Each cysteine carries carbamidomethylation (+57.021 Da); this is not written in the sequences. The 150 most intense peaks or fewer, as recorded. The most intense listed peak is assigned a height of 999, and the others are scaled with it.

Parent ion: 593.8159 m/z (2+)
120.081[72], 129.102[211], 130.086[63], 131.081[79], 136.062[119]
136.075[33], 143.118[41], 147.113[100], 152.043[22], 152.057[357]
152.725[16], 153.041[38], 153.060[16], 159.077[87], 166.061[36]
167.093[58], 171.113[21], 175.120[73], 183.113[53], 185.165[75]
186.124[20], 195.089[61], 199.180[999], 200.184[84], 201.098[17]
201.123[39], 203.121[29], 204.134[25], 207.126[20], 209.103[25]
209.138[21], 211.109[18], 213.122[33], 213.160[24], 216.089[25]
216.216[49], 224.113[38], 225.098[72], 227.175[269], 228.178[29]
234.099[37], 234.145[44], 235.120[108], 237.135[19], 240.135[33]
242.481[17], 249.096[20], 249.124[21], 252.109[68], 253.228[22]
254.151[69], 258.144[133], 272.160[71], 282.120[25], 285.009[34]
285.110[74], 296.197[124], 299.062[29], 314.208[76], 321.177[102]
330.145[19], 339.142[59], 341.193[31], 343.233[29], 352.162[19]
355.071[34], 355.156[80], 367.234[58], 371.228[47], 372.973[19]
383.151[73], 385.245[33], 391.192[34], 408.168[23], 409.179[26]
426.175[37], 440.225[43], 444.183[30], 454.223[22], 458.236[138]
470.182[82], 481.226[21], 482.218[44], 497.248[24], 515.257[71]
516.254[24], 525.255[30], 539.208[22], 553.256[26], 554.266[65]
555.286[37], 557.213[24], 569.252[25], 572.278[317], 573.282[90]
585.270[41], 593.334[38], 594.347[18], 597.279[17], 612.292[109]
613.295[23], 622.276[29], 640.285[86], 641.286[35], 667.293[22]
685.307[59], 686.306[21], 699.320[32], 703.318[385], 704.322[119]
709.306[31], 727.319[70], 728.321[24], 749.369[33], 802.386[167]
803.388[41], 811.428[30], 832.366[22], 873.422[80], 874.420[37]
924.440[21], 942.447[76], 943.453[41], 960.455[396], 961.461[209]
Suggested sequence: LISAVMGGHSSK
Confidence: almost certain, 99%
Molecular formula: C50H87N15O16S
Theoretical neutral mass: 1185.6176 Da
Precursor error: -0.3 ppm
Share of listed intensity explained: 66%
Bonds covered: 10 of 11
Protein's organism: Proteus mirabilis
Observed mass: 1185.617 Da
Residues the ladder does not order: none
Explained peaks:
m/z 129.102: y1-H2O
m/z 130.086: y1-NH3
m/z 131.081: int. SA-CO
m/z 143.118: int. AV-CO
m/z 147.113: y1
m/z 159.077: int. SA
m/z 167.093: int. GH-CO
m/z 171.113: int. AV
m/z 183.113: int. IS-H2O
m/z 195.089: int. GH
m/z 199.180: a2
m/z 200.184: a2 isotope
m/z 201.123: int. IS
m/z 225.098: int. HS
m/z 227.175: b2
m/z 228.178: b2 isotope
m/z 234.145: y2
m/z 240.135: int. SAV-H2O
m/z 252.109: int. GGH
m/z 254.151: int. ISA-H2O
m/z 258.144: int. SAV
m/z 272.160: int. ISA
m/z 282.120: int. GHS
m/z 296.197: b3-H2O
m/z 314.208: b3
m/z 321.177: y3
m/z 339.142: int. GGHS
m/z 352.162: y7++
m/z 367.234: b4-H2O
m/z 371.228: int. ISAV
m/z 383.151: int. MGGH
m/z 385.245: b4
m/z 440.225: y4-H2O
m/z 458.236: y4
m/z 497.248: y5-H2O
m/z 515.257: y5
m/z 554.266: y6-H2O
m/z 572.278: y6
m/z 573.282: y6 isotope
m/z 685.307: y7-H2O
m/z 686.306: y7-H2O isotope
m/z 703.318: y7
m/z 704.322: y7 isotope
m/z 802.386: y8
m/z 803.388: y8 isotope
m/z 873.422: y9
m/z 874.420: y9 isotope
m/z 942.447: y10-H2O
m/z 943.453: y10-H2O isotope
m/z 960.455: y10
m/z 961.461: y10 isotope

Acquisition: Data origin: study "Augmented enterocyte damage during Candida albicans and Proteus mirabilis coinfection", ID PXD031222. The study's record names Candida albicans and Proteus mirabilis HI4320. Proteolytic enzyme: trypsin. These spectra were measured on Q Exactive HF.